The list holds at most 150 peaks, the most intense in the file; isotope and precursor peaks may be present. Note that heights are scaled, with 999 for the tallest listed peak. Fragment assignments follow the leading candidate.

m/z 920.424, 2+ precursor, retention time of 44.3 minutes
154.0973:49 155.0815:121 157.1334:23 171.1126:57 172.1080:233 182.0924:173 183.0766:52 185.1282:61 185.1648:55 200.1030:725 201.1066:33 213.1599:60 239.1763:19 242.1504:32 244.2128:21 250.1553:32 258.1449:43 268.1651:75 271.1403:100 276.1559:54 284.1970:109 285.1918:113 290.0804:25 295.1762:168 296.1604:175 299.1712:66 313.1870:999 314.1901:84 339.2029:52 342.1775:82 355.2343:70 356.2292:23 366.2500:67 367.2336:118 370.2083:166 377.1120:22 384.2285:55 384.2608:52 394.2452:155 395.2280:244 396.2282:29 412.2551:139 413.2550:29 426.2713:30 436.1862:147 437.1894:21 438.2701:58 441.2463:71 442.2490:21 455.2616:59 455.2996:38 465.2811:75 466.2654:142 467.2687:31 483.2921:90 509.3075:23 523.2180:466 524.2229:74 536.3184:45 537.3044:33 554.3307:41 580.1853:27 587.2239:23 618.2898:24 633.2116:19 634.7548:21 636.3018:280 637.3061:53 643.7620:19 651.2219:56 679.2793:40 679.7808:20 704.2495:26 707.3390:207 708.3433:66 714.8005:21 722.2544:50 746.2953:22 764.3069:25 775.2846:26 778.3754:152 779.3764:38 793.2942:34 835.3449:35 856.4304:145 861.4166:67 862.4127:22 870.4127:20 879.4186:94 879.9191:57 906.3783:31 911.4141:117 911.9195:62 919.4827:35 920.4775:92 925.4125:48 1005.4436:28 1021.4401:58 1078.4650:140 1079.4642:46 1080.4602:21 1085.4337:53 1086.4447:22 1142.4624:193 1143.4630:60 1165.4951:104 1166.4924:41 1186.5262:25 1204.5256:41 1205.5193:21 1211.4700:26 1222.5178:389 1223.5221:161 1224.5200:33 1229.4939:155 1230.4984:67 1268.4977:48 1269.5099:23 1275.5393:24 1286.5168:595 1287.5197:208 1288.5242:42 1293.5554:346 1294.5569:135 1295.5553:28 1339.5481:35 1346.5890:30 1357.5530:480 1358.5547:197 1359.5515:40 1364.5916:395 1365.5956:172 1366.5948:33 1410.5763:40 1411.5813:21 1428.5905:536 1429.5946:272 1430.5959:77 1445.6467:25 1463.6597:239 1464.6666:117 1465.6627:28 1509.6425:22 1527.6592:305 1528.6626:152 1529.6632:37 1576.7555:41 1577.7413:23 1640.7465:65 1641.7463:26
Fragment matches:
ion	m/z
y2	276.1559
y3	436.1862
y4	523.2180
y5	636.3018
y6	707.3390
y7	778.3754
y8	925.4125
y9	1085.4337
y10	1142.4624
y11	1229.4939
y12	1286.5168
y12++	643.7620
y13	1357.5530
y13++	679.2793
y14	1428.5905
y14++	714.8005
y15	1527.6592
y16	1640.7465
b2	200.1030
b3	313.1870
b4	412.2551
b5	483.2921
b6	554.3307
y2-H2O	258.1449
y5-H2O	618.2898
y8-CH4SO	861.4166
y9-CH4SO	1021.4401
y10-CH4SO	1078.4650
y11-CH4SO	1165.4951
y12-CH4SO	1222.5178
y12-H2O	1268.4977
y12-H2O++	634.7548
y13-CH4SO	1293.5554
y13-H2O	1339.5481
y14-CH4SO	1364.5916
y14-H2O	1410.5763
y15-CH4SO	1463.6597
y15-H2O	1509.6425
b2-H2O	182.0924
b2-NH3	183.0766
b3-H2O	295.1762
b3-NH3	296.1604
b4-H2O	394.2452
b4-NH3	395.2280
b5-H2O	465.2811
b5-NH3	466.2654
b6-H2O	536.3184
b6-NH3	537.3044
b13-H2O	1186.5262
a2	172.1080
a3	285.1918
a4	384.2608
a5	455.2996
prec-H2O++	911.4141
AI-CO internal	157.1334
VA internal	171.1126
AI internal	185.1282
IV-CO internal	185.1648
IV internal	213.1599
VAA internal	242.1504
AIV internal	284.1970
C[Carbamidomethyl]E internal	290.0804
VAAG internal	299.1712
AIVA internal	355.2343
SC[Carbamidomethyl]E internal	377.1120
b2 13C	201.1066
b3 13C	314.1901
b4-NH3 13C	396.2282
b4 13C	413.2550
y3 13C	437.1894
b5-NH3 13C	467.2687
y4 13C	524.2229
y5 13C	637.3061
y13++ 13C	679.7808
y6 13C	708.3433
y7 13C	779.3764
y8-CH4SO 13C	862.4127
prec-H2O++ 13C	911.9195
y10-CH4SO 13C	1079.4642
y10-CH4SO 13C2	1080.4602
y9 13C	1086.4447
y10 13C	1143.4630
y11-CH4SO 13C	1166.4924
y12-CH4SO 13C	1223.5221
y12-CH4SO 13C2	1224.5200
y11 13C	1230.4984
y12-H2O 13C	1269.5099
y12 13C	1287.5197
y12 13C2	1288.5242
y13-CH4SO 13C	1294.5569
y13-CH4SO 13C2	1295.5553
y13 13C	1358.5547
y13 13C2	1359.5515
y14-CH4SO 13C	1365.5956
y14-CH4SO 13C2	1366.5948
y14-H2O 13C	1411.5813
y14 13C	1429.5946
y14 13C2	1430.5959
y15-CH4SO 13C	1464.6666
y15-CH4SO 13C2	1465.6627
y15 13C	1528.6626
y15 13C2	1529.6632
y16 13C	1641.7463
Likeliest peptide: QAIVAAGSGC[Carbamidomethyl]M[Oxidation]AALSC[Carbamidomethyl]EK, probability 0.99
PTMs: carbamidomethylation on C10, oxidation on M11 and carbamidomethylation on C16
Molecular formula: C73H126N22O27S3
Intensity explained: 85%
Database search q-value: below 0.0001

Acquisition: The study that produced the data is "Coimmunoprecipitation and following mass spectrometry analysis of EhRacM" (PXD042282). Taxonomy: Entamoeba histolytica HM-1:IMSS. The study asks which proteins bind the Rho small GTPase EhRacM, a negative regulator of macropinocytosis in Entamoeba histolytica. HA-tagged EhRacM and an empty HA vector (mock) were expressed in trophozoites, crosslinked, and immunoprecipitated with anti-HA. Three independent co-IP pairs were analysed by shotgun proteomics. Sample conditions: strain: HM-1:IMSS; material: trophozoites; genotype: empty vector (pEhEx-HA mock); treatment: DSP crosslinking; medium: BIS medium; extract: anti-HA co-immunoprecipitation eluate. Protease: trypsin. Instrument: Orbitrap Fusion Lumos.